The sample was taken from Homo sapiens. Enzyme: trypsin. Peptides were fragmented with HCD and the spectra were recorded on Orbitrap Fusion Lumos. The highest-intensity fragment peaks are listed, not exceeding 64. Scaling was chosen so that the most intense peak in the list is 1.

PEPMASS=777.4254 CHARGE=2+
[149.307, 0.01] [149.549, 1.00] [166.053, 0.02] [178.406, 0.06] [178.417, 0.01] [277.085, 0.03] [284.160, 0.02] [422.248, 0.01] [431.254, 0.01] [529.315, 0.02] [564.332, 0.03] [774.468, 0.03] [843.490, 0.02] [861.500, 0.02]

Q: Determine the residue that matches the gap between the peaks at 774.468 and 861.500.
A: The interval measures 87.032 and matches serine (S), residue mass 87.032.

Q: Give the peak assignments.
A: y1 166.053, y2-H2O 277.085, b3 564.332, b5 774.468, b6-H2O 843.490, b6 861.500

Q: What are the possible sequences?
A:
1) (tmtpro)-ASTPISITALEM(ox), 90%

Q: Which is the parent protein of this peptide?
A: Immunoglobulin superfamily member 3 (IGSF3, O75054), residues 532 to 543.

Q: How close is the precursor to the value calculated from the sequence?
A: Expected m/z 777.4244; deviation +1.3 ppm.

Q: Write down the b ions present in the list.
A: b3, b5 and b6.